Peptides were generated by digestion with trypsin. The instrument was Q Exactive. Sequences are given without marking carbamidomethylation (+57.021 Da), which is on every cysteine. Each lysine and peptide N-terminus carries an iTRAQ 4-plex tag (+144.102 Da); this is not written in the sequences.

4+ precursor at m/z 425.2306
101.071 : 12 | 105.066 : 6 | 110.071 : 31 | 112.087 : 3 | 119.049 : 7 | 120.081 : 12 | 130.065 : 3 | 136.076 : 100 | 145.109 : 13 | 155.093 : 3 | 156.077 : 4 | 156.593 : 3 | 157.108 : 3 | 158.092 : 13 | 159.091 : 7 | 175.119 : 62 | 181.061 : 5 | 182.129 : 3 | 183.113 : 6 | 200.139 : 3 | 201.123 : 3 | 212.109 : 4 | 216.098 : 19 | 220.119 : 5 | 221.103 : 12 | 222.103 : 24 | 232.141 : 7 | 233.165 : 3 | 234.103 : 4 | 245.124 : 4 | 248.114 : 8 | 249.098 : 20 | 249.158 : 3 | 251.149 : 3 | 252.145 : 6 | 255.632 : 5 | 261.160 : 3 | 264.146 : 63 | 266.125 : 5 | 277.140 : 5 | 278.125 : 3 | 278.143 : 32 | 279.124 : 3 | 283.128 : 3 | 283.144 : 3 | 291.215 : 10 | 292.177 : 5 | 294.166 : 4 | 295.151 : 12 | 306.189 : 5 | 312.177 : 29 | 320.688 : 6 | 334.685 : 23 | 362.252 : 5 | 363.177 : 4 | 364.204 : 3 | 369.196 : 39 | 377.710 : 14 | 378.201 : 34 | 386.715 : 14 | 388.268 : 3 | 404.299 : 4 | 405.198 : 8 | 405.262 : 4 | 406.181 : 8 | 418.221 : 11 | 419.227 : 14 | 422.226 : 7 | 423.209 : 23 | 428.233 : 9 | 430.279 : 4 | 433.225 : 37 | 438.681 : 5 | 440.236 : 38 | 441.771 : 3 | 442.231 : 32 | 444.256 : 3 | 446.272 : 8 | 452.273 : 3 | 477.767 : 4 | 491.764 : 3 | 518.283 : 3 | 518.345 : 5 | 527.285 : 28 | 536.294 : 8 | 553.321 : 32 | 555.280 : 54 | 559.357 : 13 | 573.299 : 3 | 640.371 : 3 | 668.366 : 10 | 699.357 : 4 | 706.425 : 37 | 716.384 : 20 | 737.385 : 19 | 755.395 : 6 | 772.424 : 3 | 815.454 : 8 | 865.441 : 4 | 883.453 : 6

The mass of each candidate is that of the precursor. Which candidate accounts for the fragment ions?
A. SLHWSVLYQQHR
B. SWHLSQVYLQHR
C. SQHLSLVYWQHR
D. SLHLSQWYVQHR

B, i.e. SWHLSQVYLQHR. Count the b and y ions that match: 9 for A, 19 for B, 5 for C and 5 for D.

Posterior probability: 0.99
Interpreted peaks:
  175.12 y1 +R
  312.18 y2 +H
  156.59 y2^2
  440.24 y3 +Q
  553.32 y4 +L
  716.38 y5 +Y
  815.45 y6 +V
  232.14 b1 +S
  418.22 b2 +W
  555.28 b3 +H
  278.14 b3^2
  668.37 b4 +L
  334.69 b4^2
  755.40 b5 +S
  378.20 b5^2
  883.45 b6 +Q
  442.23 b6^2
  491.76 b7^2 +V
  573.30 b8^2 +Y
  157.11 y1-18
  158.09 y1-17
  294.17 y2-18
  295.15 y2-17
  422.23 y3-18
  423.21 y3-17
  212.11 y3-17^2
  536.29 y4-17
  699.36 y5-17
  737.39 b5-18
  369.20 b5-18^2
  865.44 b6-18
  433.23 b6-18^2
  527.29 a3
  640.37 a4
  183.11 int LS-18
  201.12 int LS
  216.10 int SQ
  251.15 int HL
  266.13 int QH
  101.07 Q immonium
  110.07 H immonium
  112.09 R-17 immonium
  136.08 Y immonium
  159.09 W immonium
  145.11 cleaved tag